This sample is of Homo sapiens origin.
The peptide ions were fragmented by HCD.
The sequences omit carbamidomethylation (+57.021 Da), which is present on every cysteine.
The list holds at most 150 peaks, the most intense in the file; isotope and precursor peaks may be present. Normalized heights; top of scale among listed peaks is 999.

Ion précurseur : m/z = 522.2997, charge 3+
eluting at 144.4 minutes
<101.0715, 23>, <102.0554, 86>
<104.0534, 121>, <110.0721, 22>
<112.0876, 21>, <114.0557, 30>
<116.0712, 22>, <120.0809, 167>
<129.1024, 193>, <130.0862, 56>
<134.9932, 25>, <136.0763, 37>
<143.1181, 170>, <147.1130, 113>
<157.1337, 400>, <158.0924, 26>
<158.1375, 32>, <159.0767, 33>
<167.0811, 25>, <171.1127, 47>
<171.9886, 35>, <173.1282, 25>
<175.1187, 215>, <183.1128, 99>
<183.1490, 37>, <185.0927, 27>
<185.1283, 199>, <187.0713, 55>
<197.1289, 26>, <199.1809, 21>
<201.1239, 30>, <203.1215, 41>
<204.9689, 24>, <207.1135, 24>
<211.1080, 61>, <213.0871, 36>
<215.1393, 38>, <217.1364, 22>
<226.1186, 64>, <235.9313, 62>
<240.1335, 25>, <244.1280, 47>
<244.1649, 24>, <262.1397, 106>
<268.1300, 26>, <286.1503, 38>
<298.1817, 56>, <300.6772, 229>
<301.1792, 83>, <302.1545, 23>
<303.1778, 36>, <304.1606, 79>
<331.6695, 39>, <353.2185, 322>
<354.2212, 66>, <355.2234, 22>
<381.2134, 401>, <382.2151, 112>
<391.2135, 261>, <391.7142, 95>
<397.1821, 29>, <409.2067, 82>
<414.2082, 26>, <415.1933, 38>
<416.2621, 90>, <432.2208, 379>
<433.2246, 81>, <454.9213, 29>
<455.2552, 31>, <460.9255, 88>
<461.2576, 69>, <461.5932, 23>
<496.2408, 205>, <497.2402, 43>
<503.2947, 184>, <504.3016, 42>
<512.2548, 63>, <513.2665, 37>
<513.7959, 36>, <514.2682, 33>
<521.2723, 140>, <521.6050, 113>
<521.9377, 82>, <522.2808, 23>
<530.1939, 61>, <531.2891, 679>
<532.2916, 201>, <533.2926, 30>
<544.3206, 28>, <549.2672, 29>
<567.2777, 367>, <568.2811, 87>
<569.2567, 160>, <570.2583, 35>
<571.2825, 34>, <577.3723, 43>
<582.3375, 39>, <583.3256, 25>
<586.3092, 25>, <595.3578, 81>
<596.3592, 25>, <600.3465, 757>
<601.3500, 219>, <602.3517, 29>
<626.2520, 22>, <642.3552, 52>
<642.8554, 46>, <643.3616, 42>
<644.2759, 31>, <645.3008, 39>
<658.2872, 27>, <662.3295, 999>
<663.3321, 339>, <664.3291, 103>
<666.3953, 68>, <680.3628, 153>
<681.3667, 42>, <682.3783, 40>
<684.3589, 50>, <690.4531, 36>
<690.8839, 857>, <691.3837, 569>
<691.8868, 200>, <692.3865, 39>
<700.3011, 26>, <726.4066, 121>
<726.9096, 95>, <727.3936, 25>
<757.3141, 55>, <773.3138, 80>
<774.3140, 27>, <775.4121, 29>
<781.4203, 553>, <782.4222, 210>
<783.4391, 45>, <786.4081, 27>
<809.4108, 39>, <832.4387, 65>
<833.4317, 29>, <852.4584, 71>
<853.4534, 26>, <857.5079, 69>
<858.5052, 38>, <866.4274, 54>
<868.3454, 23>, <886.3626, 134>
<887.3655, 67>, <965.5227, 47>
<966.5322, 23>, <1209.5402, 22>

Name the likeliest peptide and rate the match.
LAPLRLDADPSLQR, very strong

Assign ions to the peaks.
imm. Q at 101.0715 | imm. R-NH3 at 112.0876 | a2 at 157.1337 | y1-NH3 at 158.0924 | a2 isotope at 158.1375 | y1 at 175.1187 | b2 at 185.1283 | y2-NH3 at 286.1503 | y5++ at 300.6772 | y5++ isotope at 301.1792 | y2 at 303.1778 | y3 at 416.2621 | y12+++ at 460.9255 | y12+++ isotope at 461.2576 | y12+++ 2nd isotope at 461.5932 | y4 at 503.2947 | y4 isotope at 504.3016 | y5-H2O at 582.3375 | y5-NH3 at 583.3256 | int PLRLD at 595.3578 | int PLRLD isotope at 596.3592 | y5 at 600.3465 | y5 isotope at 601.3500 | y5 2nd isotope at 602.3517 | y11++ at 642.3552 | y11++ isotope at 642.8554 | y11++ 2nd isotope at 643.3616 | int PLRLDA at 666.3953 | y12++ at 690.8839 | y12++ isotope at 691.3837 | y12++ 2nd isotope at 691.8868 | y12++ 3rd isotope at 692.3865 | y13++ at 726.4066 | y13++ isotope at 726.9096 | y7 at 786.4081